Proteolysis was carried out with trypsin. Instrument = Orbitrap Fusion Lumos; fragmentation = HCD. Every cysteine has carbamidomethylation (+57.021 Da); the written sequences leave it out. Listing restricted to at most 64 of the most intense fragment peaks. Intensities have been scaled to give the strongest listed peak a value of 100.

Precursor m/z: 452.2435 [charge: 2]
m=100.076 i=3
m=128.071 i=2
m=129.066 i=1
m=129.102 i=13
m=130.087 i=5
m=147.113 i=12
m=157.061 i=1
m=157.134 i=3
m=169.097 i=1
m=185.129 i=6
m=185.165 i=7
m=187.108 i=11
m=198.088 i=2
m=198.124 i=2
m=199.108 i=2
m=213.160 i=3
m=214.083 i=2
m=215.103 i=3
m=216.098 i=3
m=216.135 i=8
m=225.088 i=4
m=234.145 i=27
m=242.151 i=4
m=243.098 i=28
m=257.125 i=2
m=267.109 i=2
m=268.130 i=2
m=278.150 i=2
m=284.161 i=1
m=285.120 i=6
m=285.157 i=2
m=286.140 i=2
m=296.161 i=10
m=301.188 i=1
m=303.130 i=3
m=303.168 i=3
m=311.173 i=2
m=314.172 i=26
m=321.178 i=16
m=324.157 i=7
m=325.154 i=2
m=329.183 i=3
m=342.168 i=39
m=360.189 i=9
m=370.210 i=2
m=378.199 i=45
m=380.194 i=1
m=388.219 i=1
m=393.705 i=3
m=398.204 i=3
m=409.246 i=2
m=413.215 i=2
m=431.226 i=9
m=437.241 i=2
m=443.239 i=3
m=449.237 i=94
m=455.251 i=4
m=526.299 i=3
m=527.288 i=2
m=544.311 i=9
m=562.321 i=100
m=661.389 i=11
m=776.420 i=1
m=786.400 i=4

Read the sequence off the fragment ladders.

The precursor m/z of 452.2435 at charge 2+ translates to a neutral mass of 902.472 Da.

y series (read from the C-terminus; start 19.018, water plus a proton):
y1 147.113: +128.095 = K
y2 234.145: +87.032 = S
y3 321.178: +87.033 = S
y4 378.199: +57.021 = G
y5 449.237: +71.038 = A
y6 562.321: +113.084 = L/I
y7 661.389: +99.068 = V
y8 776.420: +115.031 = D
The whole peptide (MH+) lies 127.06 above the last y ion, matching V with the terminal +27.99

b ions in order from the N-terminus, measured from a proton (1.007):
b1 128.071: +127.064 = V with the terminal +27.99
b2 243.098: +115.027 = D
b3 342.168: +99.070 = V
b4 455.251: +113.083 = L/I

The peptide assignment is (+27.99)-VDVIAGSSK, for which the calculated mass is 902.471 Da. These steps cannot tell L from I.

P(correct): 0.90
Ion assignments: 100.076 -> a1, 128.071 -> b1, 129.066 -> int(AG), 129.102 -> y1-H2O, 130.087 -> y1-NH3, 147.113 -> y1, 157.134 -> int(IA-CO), 185.129 -> int(IA), 185.165 -> int(VI-CO), 198.088 -> int(AGS-H2O), 213.160 -> int(VI), 215.103 -> a2, 216.098 -> int(AGS), 216.135 -> y2-H2O, 225.088 -> b2-H2O, 234.145 -> y2, 242.151 -> int(IAG), 243.098 -> b2, 303.130 -> int(AGSS), 303.168 -> y3-H2O, 314.172 -> a3, 321.178 -> y3, 324.157 -> b3-H2O, 329.183 -> int(IAGS), 342.168 -> b3, 360.189 -> y4-H2O, 378.199 -> y4, 431.226 -> y5-H2O, 437.241 -> b4-H2O, 443.239 -> precursor-H2O(2+), 449.237 -> y5, 455.251 -> b4, 544.311 -> y6-H2O, 562.321 -> y6, 661.389 -> y7, 776.420 -> y8